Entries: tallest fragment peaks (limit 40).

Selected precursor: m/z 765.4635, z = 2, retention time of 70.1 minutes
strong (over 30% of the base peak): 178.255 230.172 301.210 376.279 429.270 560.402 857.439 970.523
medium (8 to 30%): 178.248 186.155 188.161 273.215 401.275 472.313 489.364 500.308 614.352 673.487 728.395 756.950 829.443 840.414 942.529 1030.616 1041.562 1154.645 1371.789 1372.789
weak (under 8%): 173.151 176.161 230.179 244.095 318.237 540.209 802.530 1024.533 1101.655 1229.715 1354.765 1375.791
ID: [+229.1629]-AQANNEIALK[+229.1629] (confidence 0.99)
Modifications: a TMT 6/10/11-plex tag on the N-terminus and a TMT 6/10/11-plex tag on K10
Formula: C61[13C]8H118N16[15N]2O20
Error: +9.5 ppm
Cleavages seen: 9 of 9
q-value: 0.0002
Protein: Transposase (Dhaf_1171, B8G115)
Location: 61-70
Residues whose order the peaks leave open: none
Identified fragments: 376.279 y1 | 489.364 y2 | 560.402 y3 | 673.487 y4 | 802.530 y5 | 1030.616 y7 | 1101.655 y8 | 1229.715 y9 | 301.210 b1 | 429.270 b2 | 500.308 b3 | 614.352 b4 | 728.395 b5 | 857.439 b6 | 970.523 b7 | 1041.562 b8 | 1154.645 b9 | 840.414 b6-NH3 | 1024.533 b8-NH3 | 273.215 a1 | 401.275 a2 | 472.313 a3 | 829.443 a6 | 942.529 a7 | 756.950 precursor-NH3++ | 244.095 int NE | 230.172 cleaved tag

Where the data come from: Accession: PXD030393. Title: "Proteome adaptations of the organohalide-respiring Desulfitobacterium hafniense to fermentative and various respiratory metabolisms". The sample originates from Desulfitobacterium hafniense DCB-2. Sample conditions: strain: DCB-2; material: cells; extract: OFF-Gel peptide fraction; fraction: 07. Proteins were subjected to digestion with trypsin. Precursors were fragmented using HCD; instrument: Orbitrap Fusion Lumos.